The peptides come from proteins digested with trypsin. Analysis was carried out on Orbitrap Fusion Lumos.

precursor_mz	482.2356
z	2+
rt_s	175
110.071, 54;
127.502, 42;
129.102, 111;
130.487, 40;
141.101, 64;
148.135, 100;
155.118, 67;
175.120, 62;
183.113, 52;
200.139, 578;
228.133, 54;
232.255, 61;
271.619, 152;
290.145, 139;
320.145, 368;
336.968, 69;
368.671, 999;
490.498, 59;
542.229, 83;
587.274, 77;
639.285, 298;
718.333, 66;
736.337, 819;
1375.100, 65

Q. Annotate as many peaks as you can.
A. 368.671 (y6^2), 736.337 (y6), 200.139 (a2), 320.145 (y5^2), 639.285 (y5), 271.619 (y4^2), 290.145 (y2), 542.229 (y4), 175.120 (y1), 110.071 (Imm-H), 228.133 (b2)

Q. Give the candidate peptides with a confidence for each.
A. {"NIPPHDDR": 0.99}

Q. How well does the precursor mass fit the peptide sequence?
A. The error is -0.4 ppm, given a calculated m/z of 482.2358.

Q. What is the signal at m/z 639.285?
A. Peak at m/z 639.285, assigned y5: the last 5 residues (PHDDR), charge 1+.

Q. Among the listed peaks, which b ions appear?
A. b2.